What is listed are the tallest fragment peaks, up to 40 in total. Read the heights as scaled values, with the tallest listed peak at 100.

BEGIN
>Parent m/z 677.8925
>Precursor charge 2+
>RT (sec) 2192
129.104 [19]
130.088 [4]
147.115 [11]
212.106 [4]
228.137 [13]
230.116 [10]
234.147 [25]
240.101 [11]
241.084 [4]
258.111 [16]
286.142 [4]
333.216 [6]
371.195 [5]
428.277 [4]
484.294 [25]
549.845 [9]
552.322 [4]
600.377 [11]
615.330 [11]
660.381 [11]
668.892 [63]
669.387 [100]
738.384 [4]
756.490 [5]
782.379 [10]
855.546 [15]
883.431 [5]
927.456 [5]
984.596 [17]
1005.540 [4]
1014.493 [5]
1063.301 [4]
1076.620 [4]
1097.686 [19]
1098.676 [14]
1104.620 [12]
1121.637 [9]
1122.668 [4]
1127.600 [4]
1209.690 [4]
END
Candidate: QEIEVRPGIVSK (confidence 0.99)
Calculated mass: 1353.7616 Da | Precursor mass error: +6.5 ppm | Intensity explained: 79%
Annotation: 129.104 y1-H2O; 130.088 y1-NH3; 147.115 y1; 230.116 a2; 234.147 y2; 240.101 b2-H2O; 241.084 b2-NH3; 258.111 b2; 333.216 y3; 371.195 b3; 428.277 y8++; 484.294 y9-NH3++; 552.322 b10-H2O++; 600.377 y6; 668.892 prec-H2O++; 669.387 prec-NH3++; 738.384 b6-NH3; 756.490 y7; 855.546 y8; 984.596 y9; 1005.540 b9-NH3; 1097.686 y10; 1104.620 b10-NH3; 1121.637 b10; 1209.690 y11-NH3

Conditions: Species sampled: Homo sapiens. Precursors were fragmented using HCD.